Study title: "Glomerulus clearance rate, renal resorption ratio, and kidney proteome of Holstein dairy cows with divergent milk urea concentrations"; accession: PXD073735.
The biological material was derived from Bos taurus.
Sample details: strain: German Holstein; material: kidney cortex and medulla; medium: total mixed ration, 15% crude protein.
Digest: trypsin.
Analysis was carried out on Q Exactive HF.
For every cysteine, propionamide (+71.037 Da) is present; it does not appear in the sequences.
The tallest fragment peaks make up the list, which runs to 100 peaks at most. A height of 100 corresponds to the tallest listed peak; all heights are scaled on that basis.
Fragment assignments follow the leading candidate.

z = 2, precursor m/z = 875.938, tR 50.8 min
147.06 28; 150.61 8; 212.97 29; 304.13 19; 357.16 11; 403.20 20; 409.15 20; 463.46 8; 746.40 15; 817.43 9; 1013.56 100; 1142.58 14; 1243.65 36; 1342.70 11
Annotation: 746.40 y8 | 817.43 y9 +A | 1013.56 y11 +PV | 1142.58 y12 +E | 1243.65 y13 +T | 1342.70 y14 +V | 409.15 b3 +AYC
ID: AYCVTEPVAGSDVAGIK
Assignment confidence: 90%
Modified residues: only the fixed ones | Elemental formula: C76H123N19O26S | Monoisotopic mass: 1749.8607 Da | Share of listed intensity explained: 63% | Precursor neutral mass: 1749.861 Da | Peptide ends: one end was not made by the enzyme